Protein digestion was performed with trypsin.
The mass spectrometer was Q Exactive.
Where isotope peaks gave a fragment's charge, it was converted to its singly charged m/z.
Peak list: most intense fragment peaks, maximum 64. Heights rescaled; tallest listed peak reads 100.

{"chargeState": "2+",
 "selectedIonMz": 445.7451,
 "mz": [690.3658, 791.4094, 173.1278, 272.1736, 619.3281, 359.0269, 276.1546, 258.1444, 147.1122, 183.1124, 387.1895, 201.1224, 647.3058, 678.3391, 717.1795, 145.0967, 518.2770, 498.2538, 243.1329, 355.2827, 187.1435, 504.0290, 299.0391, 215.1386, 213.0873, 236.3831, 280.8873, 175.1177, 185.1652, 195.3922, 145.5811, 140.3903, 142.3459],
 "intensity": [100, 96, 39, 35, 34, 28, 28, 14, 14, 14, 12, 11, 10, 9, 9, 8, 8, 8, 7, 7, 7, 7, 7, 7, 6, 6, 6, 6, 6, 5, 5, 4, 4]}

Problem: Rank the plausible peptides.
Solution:
1) VTATLEEK, 99%

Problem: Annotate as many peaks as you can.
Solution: y1 = 147.1122; a2 = 173.1278; b2-H2O = 183.1124; internal-TL-CO = 187.1435; b2 = 201.1224; internal-TL = 215.1386; internal-LE = 243.1329; y2-H2O = 258.1444; y2 = 276.1546; y3-H2O = 387.1895; y4 = 518.2770; y5 = 619.3281; y6 = 690.3658; y7 = 791.4094